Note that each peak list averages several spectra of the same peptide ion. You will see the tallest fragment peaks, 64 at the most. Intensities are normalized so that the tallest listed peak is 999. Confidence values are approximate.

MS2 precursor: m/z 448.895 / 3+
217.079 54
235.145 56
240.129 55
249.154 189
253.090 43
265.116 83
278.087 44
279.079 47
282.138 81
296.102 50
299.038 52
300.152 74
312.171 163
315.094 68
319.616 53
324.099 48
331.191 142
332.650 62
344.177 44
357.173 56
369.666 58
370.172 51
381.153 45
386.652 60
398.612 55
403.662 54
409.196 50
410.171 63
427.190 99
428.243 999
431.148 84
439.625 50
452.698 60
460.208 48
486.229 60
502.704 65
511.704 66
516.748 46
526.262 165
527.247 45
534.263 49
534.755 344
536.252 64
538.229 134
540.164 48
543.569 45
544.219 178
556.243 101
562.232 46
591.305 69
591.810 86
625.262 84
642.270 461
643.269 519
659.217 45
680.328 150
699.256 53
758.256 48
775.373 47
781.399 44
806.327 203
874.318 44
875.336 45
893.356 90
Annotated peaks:
249.154,a2
282.138,int PPS
331.191,y3
409.196,y7++
428.243,y4
486.229,y9++
534.755,y10++
591.305,y11++
591.810,y11++ isotope
680.328,y6
Peptide candidates:
#1 YLPGPHHDPPSK: firm
Modifications: none; Elemental formula: C62H89N17O17; Calculated mass: 1343.6622 Da; Explained intensity: 32%; Bonds covered: 7 of 11; Order not fixed by the main ion series: G4-P5, H7-D8, P10-K12

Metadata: Sampled organism(s): Zea mays. Peptide fragmentation: CID.